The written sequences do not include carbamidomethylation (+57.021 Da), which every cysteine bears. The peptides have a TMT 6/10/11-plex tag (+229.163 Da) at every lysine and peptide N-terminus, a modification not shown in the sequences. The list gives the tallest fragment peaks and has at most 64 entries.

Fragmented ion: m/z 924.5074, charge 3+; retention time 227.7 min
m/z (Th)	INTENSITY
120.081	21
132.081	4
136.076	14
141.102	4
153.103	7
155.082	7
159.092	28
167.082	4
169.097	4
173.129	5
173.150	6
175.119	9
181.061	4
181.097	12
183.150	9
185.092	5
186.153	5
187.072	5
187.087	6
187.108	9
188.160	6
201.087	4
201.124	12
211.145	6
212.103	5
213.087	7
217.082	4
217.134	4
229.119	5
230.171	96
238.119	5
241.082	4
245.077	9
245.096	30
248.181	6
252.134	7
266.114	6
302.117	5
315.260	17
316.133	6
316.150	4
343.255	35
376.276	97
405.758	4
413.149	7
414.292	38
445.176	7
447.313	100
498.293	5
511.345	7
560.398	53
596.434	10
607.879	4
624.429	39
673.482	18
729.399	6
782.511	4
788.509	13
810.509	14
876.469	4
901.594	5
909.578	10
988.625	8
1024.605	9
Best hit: IAPIWVDEEGPM[Oxidation]AESLDIIAK
Est. probability: 99%
PTMs: oxidation on M12 | Elemental formula: C120[13C]8H205N25[15N]2O38S | Error: +4.9 ppm | Precursor neutral mass: 2770.500 Da | Residues whose order the peaks leave open: E8-E14
Peaks accounted for: 447.31 -> y2, 376.28 -> y1, 230.17 -> intact tag, 560.40 -> y3, 624.43 -> b4, 414.29 -> b2, 343.26 -> b1, 245.10 -> internal-PM[Oxidation], 159.09 -> W immonium, 673.48 -> y4, 315.26 -> a1, 810.51 -> b5, 788.51 -> y5, 201.12 -> internal-SL, 596.43 -> a4, 909.58 -> b6, 245.08 -> internal-DE, 183.15 -> internal-PI-CO, 1024.61 -> b7, 988.63 -> y7, 155.08 -> internal-GP, 511.35 -> b3, 445.18 -> internal-PM[Oxidation]AE, 316.13 -> internal-PM[Oxidation]A, 211.15 -> internal-PI, 901.59 -> y6, 229.12 -> internal-LD, 173.13 -> internal-SL-CO, 302.12 -> internal-GPM[Oxidation], 187.07 -> internal-EG, 316.15 -> internal-SLD, 169.10 -> internal-AP, 782.51 -> a5, 217.08 -> internal-ES, 201.09 -> internal-AE, 141.10 -> internal-AP-CO

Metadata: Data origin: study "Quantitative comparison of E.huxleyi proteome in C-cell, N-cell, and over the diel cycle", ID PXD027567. Taxonomy: Emiliania huxleyi. The sample was digested using trypsin. Setup: Q Exactive HF, HCD.